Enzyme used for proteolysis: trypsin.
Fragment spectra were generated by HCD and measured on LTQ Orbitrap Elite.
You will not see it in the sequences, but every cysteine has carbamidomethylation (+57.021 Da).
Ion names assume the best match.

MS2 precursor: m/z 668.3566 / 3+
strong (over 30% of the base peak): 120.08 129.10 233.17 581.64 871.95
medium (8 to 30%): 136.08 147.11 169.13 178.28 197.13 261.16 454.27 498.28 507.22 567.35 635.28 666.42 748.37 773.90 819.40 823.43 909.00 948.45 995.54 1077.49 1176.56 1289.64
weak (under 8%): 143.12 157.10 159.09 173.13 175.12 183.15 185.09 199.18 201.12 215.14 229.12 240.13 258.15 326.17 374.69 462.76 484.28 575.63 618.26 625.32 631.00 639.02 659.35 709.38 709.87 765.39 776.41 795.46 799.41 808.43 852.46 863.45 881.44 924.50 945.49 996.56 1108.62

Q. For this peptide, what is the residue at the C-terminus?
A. K = lysine.

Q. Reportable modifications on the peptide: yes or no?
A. The answer is no.

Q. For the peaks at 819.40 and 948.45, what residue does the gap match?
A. Subtraction gives 129.05, which matches the residue mass of glutamate (E) (129.04).

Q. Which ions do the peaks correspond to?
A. 120.08 Imm-F; 129.10 y1-H2O+; 147.11 y1+; 169.13 internal-PV-CO; 197.13 internal-PV; 201.12 internal-VE-CO; 229.12 internal-VE; 233.17 a2+; 258.15 y2-H2O+; 261.16 b2+; 326.17 internal-PVE; 374.69 y6++; 454.27 internal-PVEK; 507.22 y4+; 567.35 internal-PVEKL; 581.64 y15+++; 618.26 y5-NH3+; 635.28 y5+; 666.42 internal-PVEKLV; 748.37 y6+; 765.39 y13-NH3++; 773.90 y13++; 819.40 y7+; 823.43 y14++; 871.95 y15++; 945.49 y16++; 948.45 y8+; 1077.49 y9+; 1176.56 y10+; 1289.64 y11+

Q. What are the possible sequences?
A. IFPVEKLVEEAIQCAEK (0.99)